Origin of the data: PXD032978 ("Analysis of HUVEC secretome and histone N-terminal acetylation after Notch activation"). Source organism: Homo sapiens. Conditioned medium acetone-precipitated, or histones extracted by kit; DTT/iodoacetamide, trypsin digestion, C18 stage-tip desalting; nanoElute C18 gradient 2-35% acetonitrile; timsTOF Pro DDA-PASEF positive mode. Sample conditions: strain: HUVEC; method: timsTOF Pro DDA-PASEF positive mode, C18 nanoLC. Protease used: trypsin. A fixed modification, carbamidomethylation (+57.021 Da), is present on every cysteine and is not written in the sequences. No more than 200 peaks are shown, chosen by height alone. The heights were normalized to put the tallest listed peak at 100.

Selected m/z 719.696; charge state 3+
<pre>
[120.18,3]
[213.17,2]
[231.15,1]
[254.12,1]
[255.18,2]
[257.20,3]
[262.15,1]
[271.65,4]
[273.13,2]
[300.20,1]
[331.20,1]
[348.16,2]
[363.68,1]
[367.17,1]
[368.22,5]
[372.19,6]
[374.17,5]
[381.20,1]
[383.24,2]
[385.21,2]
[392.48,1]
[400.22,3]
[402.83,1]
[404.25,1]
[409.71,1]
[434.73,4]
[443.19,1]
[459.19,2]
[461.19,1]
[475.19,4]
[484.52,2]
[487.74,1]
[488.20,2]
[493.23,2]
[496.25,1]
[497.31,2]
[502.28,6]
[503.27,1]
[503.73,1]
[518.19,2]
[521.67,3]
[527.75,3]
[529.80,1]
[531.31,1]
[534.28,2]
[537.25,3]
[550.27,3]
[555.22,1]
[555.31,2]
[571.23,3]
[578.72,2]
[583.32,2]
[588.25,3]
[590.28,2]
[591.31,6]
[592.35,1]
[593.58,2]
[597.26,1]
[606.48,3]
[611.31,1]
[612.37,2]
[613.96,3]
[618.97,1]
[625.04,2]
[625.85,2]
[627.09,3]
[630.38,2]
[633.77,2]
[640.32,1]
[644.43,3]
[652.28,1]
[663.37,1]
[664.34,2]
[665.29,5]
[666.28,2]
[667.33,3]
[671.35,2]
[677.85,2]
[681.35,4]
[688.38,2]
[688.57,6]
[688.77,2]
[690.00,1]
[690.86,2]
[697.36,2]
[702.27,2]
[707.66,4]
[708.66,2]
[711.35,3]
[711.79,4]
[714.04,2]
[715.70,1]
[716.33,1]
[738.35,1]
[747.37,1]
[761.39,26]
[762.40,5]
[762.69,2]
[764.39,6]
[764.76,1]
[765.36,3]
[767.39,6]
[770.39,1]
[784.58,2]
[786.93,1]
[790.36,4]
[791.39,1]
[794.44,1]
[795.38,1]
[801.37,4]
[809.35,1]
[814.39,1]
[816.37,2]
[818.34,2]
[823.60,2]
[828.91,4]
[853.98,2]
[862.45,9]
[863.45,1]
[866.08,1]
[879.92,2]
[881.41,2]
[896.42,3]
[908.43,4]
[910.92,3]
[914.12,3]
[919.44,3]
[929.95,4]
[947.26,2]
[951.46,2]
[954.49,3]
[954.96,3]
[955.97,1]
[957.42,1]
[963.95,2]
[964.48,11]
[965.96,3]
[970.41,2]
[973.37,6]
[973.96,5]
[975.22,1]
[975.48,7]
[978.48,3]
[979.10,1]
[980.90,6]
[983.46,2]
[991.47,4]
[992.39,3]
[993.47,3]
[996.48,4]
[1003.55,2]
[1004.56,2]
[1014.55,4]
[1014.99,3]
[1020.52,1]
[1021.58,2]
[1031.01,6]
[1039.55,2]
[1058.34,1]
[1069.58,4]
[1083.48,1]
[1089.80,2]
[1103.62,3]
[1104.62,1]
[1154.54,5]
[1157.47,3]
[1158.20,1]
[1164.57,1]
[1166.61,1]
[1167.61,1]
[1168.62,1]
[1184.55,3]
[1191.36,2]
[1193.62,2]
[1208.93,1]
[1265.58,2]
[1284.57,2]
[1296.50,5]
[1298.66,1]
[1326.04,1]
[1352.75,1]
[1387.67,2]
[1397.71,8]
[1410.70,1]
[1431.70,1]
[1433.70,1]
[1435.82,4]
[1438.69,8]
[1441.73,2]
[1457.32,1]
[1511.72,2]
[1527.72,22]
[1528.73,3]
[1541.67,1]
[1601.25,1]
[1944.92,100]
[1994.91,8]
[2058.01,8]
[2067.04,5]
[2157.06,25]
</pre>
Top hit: VLSTTKPFEYETPEMEKK
How sure: 99%
PTMs: none
Chemical formula: C97H153N21O32S
Theoretical neutral mass: 2156.0711 Da
Matched intensity: 35%
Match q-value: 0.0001
Protein: Gamma-interferon-inducible protein 16 (IFI16, Q16666)
Residues: 209-226
Species: Homo sapiens
Order taken from the database: S3-T5, P7-E9, E14-M15, E16-K18
Peak labels: 404.25 y3, 664.34 y5, 761.39 y6, 381.20 y6^2+, 862.45 y7, 991.47 y8, 496.25 y8^2+, 1154.54 y9, 1527.72 y12, 1944.92 y16, 2058.01 y17, 502.28 b5, 630.38 b6, 1003.55 b9, 1166.61 b10, 747.37 b13^2+, 257.20 y2-H2O, 372.19 y6-H2O^2+, 487.74 y8-NH3^2+, 1265.58 y10-H2O, 633.77 y10-NH3^2+, 963.95 y16-H2O^2+, 1020.52 y17-H2O^2+, 612.37 b6-H2O, 374.17 int. PFE, 459.19 int. TPEM, 666.28 int. PFEYE, 762.40 y6 isotope, 863.45 y7 isotope, 1004.56 b9 isotope, 1528.73 y12 isotope